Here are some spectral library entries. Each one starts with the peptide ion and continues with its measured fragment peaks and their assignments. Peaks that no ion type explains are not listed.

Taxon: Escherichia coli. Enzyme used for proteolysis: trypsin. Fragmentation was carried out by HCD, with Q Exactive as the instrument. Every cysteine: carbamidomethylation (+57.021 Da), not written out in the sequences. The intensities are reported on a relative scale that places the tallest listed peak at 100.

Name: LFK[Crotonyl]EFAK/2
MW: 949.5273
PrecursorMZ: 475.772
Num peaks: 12
102.06 5 imm. E
120.08 100 imm. F
129.10 17 y1-18
130.09 13 y1-17
147.11 15 y1
218.15 5 y2
233.17 20 a2
365.22 12 y3
473.24 21 internal-FK[Crotonyl]E
494.26 10 y4
690.38 27 y5
837.45 17 y6
Match confidence: almost certain